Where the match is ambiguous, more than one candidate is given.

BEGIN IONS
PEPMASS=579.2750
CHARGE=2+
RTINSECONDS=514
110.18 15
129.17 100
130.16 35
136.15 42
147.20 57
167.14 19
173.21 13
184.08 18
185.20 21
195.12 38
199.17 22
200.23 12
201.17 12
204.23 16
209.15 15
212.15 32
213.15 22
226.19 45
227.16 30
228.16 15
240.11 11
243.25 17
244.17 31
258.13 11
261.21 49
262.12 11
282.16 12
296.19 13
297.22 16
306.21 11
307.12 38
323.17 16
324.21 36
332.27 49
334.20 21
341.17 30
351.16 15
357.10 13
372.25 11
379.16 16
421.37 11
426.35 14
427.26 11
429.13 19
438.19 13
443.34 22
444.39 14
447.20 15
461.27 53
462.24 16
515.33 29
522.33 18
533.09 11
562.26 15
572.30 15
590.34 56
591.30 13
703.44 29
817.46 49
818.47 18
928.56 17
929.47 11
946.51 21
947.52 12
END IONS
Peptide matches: {"NPENLEEANK": "99%"}
Modifications: none
Molecular formula: C47H76N14O20
Matched intensity: 52%
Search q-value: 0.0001
From protein: DnaJ homolog subfamily B member 6-B isoform X1 (408966, A0A7M7GS42)
Measured neutral mass: 1156.535 Da
Assignments:
129.17 y1-H2O
147.20 y1
184.08 a2
195.12 b2-NH3
212.15 b2
243.25 y2-H2O
244.17 y2-NH3
261.21 y2
323.17 b3-H2O
324.21 b3-NH3
332.27 y3
341.17 b3
438.19 b4-NH3
461.27 y4
462.24 y4 M+1
522.33 y9++
572.30 y5-H2O
590.34 y5
591.30 y5 M+1
703.44 y6
817.46 y7
818.47 y7 M+1
946.51 y8
947.52 y8 M+1

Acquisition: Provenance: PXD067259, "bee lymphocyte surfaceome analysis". Species of origin: Apis mellifera. Proteolysis was carried out with trypsin. The peptide ions were fragmented by HCD; the mass spectrometer was Orbitrap Exploris 240. MS2 resolution: low (0.5 m/z tolerance).